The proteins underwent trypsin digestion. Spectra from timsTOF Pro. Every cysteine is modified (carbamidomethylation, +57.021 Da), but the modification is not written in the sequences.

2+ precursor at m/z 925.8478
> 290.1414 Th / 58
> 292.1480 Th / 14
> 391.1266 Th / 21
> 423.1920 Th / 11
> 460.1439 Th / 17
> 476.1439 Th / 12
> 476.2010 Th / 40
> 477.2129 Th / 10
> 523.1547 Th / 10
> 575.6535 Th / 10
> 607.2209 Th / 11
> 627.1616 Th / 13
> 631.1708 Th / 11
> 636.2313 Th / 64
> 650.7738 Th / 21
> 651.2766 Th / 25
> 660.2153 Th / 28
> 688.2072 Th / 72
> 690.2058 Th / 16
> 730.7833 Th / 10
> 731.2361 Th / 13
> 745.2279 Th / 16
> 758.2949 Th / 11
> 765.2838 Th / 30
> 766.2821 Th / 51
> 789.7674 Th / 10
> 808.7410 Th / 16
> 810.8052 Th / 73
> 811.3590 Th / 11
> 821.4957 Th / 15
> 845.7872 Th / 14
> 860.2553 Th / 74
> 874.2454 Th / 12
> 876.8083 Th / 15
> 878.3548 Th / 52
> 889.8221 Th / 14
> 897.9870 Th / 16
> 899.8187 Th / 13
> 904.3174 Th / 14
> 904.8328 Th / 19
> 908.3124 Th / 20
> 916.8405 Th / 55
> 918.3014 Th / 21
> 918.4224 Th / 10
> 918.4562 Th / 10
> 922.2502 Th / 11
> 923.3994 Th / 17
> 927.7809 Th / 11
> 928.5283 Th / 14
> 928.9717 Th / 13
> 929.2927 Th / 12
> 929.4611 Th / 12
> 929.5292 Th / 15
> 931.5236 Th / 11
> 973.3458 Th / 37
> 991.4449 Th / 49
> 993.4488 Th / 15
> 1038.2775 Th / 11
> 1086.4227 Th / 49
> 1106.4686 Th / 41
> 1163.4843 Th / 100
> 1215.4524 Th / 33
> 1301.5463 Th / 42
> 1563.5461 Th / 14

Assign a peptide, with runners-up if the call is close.
1) TECCHGDLLECADDR (99%)

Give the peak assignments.
y2: 290.1414
b3: 391.1266
internal HGDL: 423.1920
y4: 476.2010
y5: 636.2313
y11^2: 650.7738
y11^2 13C: 651.2766
a5: 660.2153
b5: 688.2072
y12^2: 730.7833
b6: 745.2279
y6: 765.2838
y13^2: 810.8052
b7: 860.2553
y7: 878.3548
prec-H2O^2: 916.8405
b8: 973.3458
y8: 991.4449
b9: 1086.4227
y9: 1106.4686
y10: 1163.4843
b10: 1215.4524

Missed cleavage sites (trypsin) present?
Missed sites: 0.

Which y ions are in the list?
y2, y4, y5, y6, y7, y8, y9, y10, y11, y12 and y13.

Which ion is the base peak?
The signal at m/z 1163.4843 is annotated y10: the last 10 residues (GDLLECADDR), charge 1+.

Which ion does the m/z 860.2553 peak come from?
The ion b7 accounts for m/z 860.2553: the first 7 residues (TECCHGD), charge 1+.